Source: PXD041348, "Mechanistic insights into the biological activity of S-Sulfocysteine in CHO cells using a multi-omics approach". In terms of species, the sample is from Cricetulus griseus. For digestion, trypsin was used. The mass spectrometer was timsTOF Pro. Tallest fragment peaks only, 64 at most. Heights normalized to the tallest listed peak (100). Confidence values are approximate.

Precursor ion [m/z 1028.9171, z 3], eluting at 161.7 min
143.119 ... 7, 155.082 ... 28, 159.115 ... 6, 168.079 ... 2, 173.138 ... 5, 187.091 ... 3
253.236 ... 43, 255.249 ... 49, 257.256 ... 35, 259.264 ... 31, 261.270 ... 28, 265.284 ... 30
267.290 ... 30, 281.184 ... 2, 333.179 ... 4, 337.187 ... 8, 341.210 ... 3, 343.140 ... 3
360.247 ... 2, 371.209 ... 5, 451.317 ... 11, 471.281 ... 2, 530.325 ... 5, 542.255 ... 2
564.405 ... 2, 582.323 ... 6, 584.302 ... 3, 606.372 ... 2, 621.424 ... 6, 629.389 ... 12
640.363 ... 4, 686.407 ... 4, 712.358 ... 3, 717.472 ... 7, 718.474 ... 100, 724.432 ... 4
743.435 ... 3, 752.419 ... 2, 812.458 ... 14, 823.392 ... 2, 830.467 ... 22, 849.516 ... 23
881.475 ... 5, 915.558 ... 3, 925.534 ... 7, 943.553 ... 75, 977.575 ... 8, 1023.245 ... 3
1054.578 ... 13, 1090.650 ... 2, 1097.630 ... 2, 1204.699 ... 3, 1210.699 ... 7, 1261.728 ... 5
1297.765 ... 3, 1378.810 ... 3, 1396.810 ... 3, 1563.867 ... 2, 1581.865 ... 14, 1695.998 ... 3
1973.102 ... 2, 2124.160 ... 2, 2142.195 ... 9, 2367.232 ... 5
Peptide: (tmtpro)-GPAVGGSLPGISVQGLEGNLQMPGIK(tmtpro) (near certain, 99%)
Elemental formula: C124[13C]14H232N32[15N]4O40S
Calculated monoisotopic mass: 3083.7298 Da
Error: -0.1 ppm
Share of listed intensity explained: 53%
Bonds covered: 20 of 25
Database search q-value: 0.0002
Measured neutral mass: 3083.729 Da
Interpreted peaks:
y4: 718.474
b8: 943.553
int PG: 155.082
y5: 849.516
b7: 830.467
b15: 1581.865
b7-18: 812.458
b4: 629.389
y1: 451.317
y18: 2142.195
y6: 977.575
b11: 1210.699
b8-18: 925.534
int PGISVQ: 582.323
y3: 621.424
y9: 1261.728
b3: 530.325
b22: 2367.232
b5: 686.407
precursor-17^3+: 1023.245
b13: 1396.810
y8: 1204.699
b13-18: 1378.810
b6: 743.435
a8: 915.558
b12: 1297.765
y11^2+: 752.419
y2: 564.405
y18-18: 2124.160
b10: 1097.630
y7: 1090.650
b15-18: 1563.867